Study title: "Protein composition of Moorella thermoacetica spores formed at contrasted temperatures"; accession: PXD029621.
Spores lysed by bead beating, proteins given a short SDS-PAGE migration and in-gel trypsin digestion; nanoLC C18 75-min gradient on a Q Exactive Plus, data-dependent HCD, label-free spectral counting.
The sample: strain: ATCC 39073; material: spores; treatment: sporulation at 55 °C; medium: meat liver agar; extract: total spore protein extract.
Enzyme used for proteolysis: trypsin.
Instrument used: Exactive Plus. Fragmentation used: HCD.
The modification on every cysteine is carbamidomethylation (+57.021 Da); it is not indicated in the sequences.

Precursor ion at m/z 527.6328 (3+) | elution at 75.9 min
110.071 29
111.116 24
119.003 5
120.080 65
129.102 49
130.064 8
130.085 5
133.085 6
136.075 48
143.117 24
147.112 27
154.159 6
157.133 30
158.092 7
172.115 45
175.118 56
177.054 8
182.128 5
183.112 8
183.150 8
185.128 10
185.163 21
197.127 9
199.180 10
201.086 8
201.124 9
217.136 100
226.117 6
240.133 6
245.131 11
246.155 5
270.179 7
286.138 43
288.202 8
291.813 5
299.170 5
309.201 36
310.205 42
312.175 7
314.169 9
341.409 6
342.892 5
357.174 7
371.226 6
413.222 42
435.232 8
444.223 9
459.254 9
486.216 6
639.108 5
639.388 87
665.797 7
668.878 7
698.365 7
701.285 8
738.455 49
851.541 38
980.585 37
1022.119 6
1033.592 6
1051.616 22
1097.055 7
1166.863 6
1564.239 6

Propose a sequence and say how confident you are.
#1 MLGDLAELVLITHR (99%)

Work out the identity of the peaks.
* 217.14 = a2
* 639.39 = y5
* 175.12 = y1
* 738.46 = y6
* 286.14 = internal LGD
* 413.22 = y3
* 851.54 = y7
* 980.59 = y8
* 157.13 = internal LA-CO
* 110.07 = immonium H
* 1051.62 = y9
* 245.13 = b2
* 185.13 = internal LA
* 314.17 = internal LAE
* 201.09 = internal AE
* 158.09 = y1-NH3
* 312.18 = y2
* 668.88 = y12 2+
* 357.17 = internal GDLA